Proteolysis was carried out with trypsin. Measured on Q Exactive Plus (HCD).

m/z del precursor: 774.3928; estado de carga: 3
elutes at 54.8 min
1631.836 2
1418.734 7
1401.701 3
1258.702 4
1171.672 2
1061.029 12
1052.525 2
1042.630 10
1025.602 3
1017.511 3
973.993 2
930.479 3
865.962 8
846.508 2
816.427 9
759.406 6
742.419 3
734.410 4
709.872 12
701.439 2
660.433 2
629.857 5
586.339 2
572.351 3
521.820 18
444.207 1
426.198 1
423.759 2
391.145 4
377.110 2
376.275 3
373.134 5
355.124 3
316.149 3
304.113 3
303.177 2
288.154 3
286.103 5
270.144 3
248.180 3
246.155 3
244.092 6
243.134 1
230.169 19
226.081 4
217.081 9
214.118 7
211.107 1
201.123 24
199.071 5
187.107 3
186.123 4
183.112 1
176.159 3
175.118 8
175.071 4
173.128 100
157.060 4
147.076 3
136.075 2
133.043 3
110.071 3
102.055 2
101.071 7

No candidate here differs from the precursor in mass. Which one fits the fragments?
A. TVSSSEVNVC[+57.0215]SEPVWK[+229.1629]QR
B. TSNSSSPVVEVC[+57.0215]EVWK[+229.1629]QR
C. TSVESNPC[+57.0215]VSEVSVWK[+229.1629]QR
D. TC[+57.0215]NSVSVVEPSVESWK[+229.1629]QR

TVSSSEVNVC[+57.0215]SEPVWK[+229.1629]QR, candidate A. Matching the b and y ions to the spectrum gives 23 for A, 5 for B, 7 for C and 5 for D.

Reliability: 0.99
Peak identities: 101.071 -> immonium Q, 102.055 -> immonium E, 133.043 -> immonium C(cam), 147.076 -> internal-SS-CO, 157.060 -> internal-SS-H2O, 173.128 -> a2, 175.071 -> internal-SS, 175.118 -> y1, 183.112 -> b2-H2O, 186.123 -> internal-VN-CO, 187.107 -> internal-VS, 199.071 -> internal-SE-H2O, 201.123 -> b2, 214.118 -> internal-VN, 217.081 -> internal-SE, 230.169 -> whole tag, 270.144 -> b3-H2O, 286.103 -> internal-SSE-H2O, 288.154 -> b3, 303.177 -> y2, 304.113 -> internal-SSE, 316.149 -> internal-SEV, 377.110 -> internal-C[+57.0215]SE, 391.145 -> internal-SSSE, 423.759 -> y4(2+), 444.207 -> b5-H2O, 521.820 -> y6(2+), 586.339 -> y7(2+), 629.857 -> y8(2+), 660.433 -> y3, 709.872 -> y9(2+), 759.406 -> y10(2+), 816.427 -> y11(2+), 846.508 -> y4, 865.962 -> y12(2+), 930.479 -> y13(2+), 973.993 -> y14(2+), 1017.511 -> y15(2+), 1025.602 -> y6-NH3, 1042.630 -> y6, 1052.525 -> y16-NH3(2+), 1061.029 -> y16(2+), 1171.672 -> y7, 1258.702 -> y8, 1401.701 -> y9-NH3, 1418.734 -> y9, 1631.836 -> y11